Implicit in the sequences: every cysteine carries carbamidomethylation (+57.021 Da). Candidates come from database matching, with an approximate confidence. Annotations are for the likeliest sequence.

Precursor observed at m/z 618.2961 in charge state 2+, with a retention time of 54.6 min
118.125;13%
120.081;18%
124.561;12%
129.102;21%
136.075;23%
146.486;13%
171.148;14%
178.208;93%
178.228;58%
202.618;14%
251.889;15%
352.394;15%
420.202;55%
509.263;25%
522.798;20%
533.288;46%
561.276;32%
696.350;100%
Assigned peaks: y3 +NMR = 420.202; y4 +L = 533.288; y5 +Y = 696.350; Y immonium = 136.075
Sequences that fit:
1) (pyro)-QDAK(gg)YLNMR (high)
Chemical formula: C52H82N16O17S | Matched intensity: 38% | From protein: Vesicle-trafficking protein SEC22b (SEC22B, O75396) | Protein's organism: Homo sapiens

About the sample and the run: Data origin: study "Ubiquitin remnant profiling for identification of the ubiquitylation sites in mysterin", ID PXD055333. Source species: Homo sapiens. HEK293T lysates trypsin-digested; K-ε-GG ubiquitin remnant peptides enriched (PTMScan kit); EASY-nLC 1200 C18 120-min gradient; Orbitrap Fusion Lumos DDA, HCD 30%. Sample details: strain: HEK293T; material: cells; genotype: mysterin RING finger and RZ finger mutant (H4014N/H4509A) overexpression; extract: K-ε-GG ubiquitin remnant peptide enrichment. Proteins were cut into peptides with trypsin. Fragment spectra were generated by HCD and measured on Orbitrap Fusion Lumos.